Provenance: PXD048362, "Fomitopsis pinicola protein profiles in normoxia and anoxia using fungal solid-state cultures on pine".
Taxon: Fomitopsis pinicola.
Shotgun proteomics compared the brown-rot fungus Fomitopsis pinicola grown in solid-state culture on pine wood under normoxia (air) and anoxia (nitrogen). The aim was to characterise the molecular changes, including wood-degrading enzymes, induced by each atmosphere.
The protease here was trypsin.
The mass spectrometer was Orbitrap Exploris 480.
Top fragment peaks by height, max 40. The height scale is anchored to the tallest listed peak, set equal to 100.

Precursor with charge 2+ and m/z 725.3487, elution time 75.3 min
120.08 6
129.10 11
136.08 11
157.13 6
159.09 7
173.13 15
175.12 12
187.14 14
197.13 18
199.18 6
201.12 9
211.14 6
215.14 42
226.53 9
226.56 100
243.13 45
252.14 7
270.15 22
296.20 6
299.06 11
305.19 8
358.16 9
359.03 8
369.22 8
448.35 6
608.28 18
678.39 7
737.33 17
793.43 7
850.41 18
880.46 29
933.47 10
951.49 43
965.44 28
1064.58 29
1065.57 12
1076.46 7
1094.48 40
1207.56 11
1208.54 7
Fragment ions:
- y1 +R, 175.12
- y5, 608.28
- y6 +E, 737.33
- y7 +L, 850.41
- y8 +D, 965.44
- y9 +E, 1094.48
- y10 +I, 1207.56
- b2 +EL, 243.13
- y9-H2O, 1076.46
- a2, 215.14
- int(IED), 358.16
Ranked matches:
1. ELIEDLESMSQR	99%
Modified residues: none
Mass error: +0.8 ppm
Cleavages seen: 7 of 11
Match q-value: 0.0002
Measured neutral mass: 1448.683 Da
Probably mixed in: VSTVIASDVFGSIR [z=2] - y6 678.39, y7 793.43, y8 880.46, y9 951.49, y10 1064.58